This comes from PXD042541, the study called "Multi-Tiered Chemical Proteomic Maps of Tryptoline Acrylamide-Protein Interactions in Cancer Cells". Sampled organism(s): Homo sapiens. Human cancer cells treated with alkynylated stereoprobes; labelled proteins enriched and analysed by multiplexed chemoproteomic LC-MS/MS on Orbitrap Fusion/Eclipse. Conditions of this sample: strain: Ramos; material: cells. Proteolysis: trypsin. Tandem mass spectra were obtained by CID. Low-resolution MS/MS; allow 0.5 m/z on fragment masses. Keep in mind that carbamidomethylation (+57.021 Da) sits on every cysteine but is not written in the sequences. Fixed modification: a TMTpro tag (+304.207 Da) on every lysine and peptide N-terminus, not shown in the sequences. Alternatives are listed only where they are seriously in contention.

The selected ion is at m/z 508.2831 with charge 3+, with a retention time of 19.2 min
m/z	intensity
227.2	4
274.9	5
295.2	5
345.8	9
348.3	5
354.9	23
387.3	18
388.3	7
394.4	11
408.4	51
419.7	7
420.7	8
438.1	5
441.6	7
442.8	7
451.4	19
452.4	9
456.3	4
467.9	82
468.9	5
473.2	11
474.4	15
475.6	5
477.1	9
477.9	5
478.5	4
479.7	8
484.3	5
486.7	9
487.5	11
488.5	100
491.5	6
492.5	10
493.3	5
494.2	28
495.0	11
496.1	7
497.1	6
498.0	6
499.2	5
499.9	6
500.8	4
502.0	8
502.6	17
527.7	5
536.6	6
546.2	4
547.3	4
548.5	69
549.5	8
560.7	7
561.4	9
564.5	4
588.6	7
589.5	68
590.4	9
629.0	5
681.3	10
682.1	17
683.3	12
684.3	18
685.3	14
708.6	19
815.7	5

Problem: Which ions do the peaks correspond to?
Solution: y1 (451.4) | y2 (548.5) | y2^2 (274.9) | y3 (708.6) | y3^2 (354.9) | y5^2 (467.9) | b2 (589.5) | b4 (815.7) | b4^2 (408.4) | b5^2 (488.5) | a2 (561.4) | precursor-18^3 (502.6) | y2 13C (549.5) | b2 13C (590.4)

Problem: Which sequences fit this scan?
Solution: FHPECPK - 0.99

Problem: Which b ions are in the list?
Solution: b2, b4 and b5.